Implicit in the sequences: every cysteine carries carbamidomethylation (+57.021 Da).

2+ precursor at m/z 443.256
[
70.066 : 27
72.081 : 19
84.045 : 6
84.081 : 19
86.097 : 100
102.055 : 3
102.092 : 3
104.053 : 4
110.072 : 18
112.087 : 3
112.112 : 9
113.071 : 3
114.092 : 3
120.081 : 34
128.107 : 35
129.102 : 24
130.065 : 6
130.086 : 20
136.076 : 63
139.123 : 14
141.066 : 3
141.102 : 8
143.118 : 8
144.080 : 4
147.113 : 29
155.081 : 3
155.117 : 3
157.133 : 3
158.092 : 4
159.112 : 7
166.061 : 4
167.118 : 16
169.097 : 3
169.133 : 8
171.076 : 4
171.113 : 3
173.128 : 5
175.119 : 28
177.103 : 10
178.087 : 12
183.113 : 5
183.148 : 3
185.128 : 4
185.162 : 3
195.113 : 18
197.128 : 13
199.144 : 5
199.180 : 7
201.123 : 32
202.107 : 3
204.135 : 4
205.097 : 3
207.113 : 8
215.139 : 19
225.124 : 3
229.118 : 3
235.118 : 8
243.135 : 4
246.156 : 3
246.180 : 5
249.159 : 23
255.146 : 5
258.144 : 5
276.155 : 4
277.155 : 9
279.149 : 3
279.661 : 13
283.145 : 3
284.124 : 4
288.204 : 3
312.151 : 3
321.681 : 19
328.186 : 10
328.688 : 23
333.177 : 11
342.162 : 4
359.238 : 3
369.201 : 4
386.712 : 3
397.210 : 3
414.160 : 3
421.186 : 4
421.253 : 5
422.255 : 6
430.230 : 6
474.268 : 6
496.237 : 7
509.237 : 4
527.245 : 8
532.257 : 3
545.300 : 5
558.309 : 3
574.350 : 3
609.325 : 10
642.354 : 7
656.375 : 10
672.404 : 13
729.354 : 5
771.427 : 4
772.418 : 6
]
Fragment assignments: 70.066: imm. P, 72.081: imm. V, 84.081: imm. K-NH3, 129.102: y1-H2O, 130.086: y1-NH3, 147.113: y1, 173.128: a2, 183.113: b2-H2O, 201.123: b2, 258.144: b3, 430.230: y4, 642.354: b7
Match: TVGVVDAPK
Match confidence: 0.95
Formula: C39H68N10O13
Monoisotopic mass: 884.4967 Da
Intensity explained: 20%
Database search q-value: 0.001
Protein: Probable helicase senataxin (Setx, A2AKX3)
Residues: 1304-1312
Residues the ladder does not order: T1-V2, D6-A7

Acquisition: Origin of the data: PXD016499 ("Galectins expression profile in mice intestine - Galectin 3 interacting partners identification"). Organism(s): Mus musculus. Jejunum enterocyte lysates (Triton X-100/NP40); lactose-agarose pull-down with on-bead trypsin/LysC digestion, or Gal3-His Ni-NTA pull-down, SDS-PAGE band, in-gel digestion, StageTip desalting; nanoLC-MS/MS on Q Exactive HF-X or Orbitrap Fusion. Proteins were proteolysed with trypsin. Fragmentation mode: HCD.